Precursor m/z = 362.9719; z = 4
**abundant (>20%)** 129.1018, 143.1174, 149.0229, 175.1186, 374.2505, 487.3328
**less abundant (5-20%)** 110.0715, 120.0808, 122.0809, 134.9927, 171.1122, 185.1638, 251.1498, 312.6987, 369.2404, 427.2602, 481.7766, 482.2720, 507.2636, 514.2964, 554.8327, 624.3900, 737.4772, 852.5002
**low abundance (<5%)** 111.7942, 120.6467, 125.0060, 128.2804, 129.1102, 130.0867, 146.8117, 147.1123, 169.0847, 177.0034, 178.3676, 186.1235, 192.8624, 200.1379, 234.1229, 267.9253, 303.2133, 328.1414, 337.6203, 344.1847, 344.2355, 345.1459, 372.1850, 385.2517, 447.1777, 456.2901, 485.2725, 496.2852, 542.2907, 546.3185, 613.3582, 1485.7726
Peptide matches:
1. GLGIKQDIHLAKR | almost certain
Mods: none
Calculated mass: 1447.8623 Da
Mass error: -2.6 ppm
Share of listed intensity explained: 61%
Protein match: Protein sel-1 homolog 1 (SEL1L, Q9UBV2)
Residues: 677-689
Taxon: Homo sapiens
Neutral mass: 1447.858 Da
Order not fixed by the main ion series: G1-L2, G3-I4, K5-Q6
Peak labels:
mz,ion
143.1174,a2
487.3328,y4
175.1186,y1
374.2505,y3
369.2404,y6++
312.6987,y5++
110.0715,imm(H)
554.8327,y9++
482.2720,y8-NH3++
624.3900,y5
251.1498,internal-IH
481.7766,b9++
171.1122,b2
852.5002,y7
737.4772,y6
303.2133,y2
485.2725,internal-IKQD
372.1850,internal-KQD
546.3185,y9-NH3++
200.1379,a3

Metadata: The biological source of the sample is Homo sapiens. The proteins had been digested by trypsin. Precursor fragmentation: HCD.